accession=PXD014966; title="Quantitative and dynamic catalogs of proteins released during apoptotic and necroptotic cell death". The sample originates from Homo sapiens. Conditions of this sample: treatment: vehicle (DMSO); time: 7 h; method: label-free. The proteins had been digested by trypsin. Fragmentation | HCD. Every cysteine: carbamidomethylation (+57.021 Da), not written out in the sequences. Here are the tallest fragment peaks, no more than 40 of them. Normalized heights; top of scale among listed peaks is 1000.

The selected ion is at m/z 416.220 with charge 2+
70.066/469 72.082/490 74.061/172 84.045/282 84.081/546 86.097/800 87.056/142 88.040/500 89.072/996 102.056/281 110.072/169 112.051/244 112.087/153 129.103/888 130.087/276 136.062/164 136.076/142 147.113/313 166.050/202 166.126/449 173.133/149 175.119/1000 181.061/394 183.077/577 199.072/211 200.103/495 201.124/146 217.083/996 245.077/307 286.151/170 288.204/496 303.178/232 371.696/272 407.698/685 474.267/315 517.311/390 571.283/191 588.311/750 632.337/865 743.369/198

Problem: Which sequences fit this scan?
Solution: AQDTLQR
Match confidence: 95%
Other possibilities: none

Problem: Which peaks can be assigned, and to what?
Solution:
y(1) +R	175.12
y(2) +Q	303.18
y(4) +TL	517.31
y(5) +D	632.34
b(2) +AQ	200.10
y(2)-NH3	286.15
y(6)-NH3	743.37
y(6)-H2O 2+	371.70
b(2)-NH3	183.08
T immonium	74.06
Q-NH3 immonium	84.05
L/I immonium	86.10
D immonium	88.04
R-NH3 immonium	112.09

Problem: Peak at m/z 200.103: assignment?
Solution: The annotation at m/z 200.103 is b(2), which stands for the first 2 residues (AQ), charge 1+.